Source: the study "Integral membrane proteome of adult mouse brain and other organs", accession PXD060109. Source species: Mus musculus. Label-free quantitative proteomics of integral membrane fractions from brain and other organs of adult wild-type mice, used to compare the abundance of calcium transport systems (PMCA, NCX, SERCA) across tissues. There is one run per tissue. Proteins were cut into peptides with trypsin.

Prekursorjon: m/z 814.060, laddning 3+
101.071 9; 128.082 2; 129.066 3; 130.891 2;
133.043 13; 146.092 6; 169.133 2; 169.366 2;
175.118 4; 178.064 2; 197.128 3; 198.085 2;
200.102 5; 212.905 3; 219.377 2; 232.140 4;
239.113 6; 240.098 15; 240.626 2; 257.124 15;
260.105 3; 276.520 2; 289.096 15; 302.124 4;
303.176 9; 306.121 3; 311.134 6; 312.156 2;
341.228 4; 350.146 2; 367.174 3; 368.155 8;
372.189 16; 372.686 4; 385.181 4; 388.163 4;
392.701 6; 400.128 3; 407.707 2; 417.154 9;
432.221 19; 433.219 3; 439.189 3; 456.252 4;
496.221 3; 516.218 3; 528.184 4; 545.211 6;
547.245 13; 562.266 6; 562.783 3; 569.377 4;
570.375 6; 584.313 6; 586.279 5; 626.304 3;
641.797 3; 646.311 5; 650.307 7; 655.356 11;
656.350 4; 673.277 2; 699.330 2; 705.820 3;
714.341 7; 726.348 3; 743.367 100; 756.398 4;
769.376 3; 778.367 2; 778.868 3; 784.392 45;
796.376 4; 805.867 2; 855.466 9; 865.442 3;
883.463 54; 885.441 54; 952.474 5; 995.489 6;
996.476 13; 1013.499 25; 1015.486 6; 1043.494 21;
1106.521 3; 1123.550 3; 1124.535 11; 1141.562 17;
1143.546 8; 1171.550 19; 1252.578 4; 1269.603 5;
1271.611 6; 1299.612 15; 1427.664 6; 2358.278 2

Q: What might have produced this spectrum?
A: ALRDQAEVC[+57.0215]QQQQAAPVDEAGR, probability 99%

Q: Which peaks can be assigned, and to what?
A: {"175.118": "y1", "232.140": "y2", "303.176": "y3", "432.221": "y4", "547.245": "y5", "646.311": "y6", "743.367": "y7", "372.189": "y7 2+", "407.707": "y8 2+", "885.441": "y9", "1013.499": "y10", "1141.562": "y11", "1269.603": "y12", "699.330": "y13 2+", "341.228": "b3", "456.252": "b4", "584.313": "b5", "655.356": "b6", "784.392": "b7", "392.701": "b7 2+", "883.463": "b8", "1043.494": "b9", "1171.550": "b10", "586.279": "b10 2+", "1299.612": "b11", "650.307": "b11 2+", "1427.664": "b12", "714.341": "b12 2+", "778.367": "b13 2+", "726.348": "y7-NH3", "995.489": "y10-H2O", "996.476": "y10-NH3", "1123.550": "y11-H2O", "1124.535": "y11-NH3", "1252.578": "y12-NH3", "626.304": "y12-H2O 2+", "865.442": "b8-H2O", "641.797": "b11-NH3 2+", "705.820": "b12-NH3 2+", "756.398": "a7", "855.466": "a8", "1271.611": "a11", "129.066": "internal-AG", "169.133": "internal-PV-CO", "197.128": "internal-PV", "200.102": "internal-QA", "257.124": "internal-QQ", "260.105": "internal-VC[+57.0215]", "289.096": "internal-C[+57.0215]Q", "312.156": "internal-PVD", "385.181": "internal-QQQ", "388.163": "internal-VC[+57.0215]Q", "417.154": "internal-C[+57.0215]QQ", "545.211": "internal-C[+57.0215]QQQ", "101.071": "imm Q", "133.043": "imm C(cam)", "778.868": "b13 2+ iso1"}

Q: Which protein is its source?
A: Spectrin alpha chain, erythrocytic 1 (Spta1, P08032), residues 955 to 976.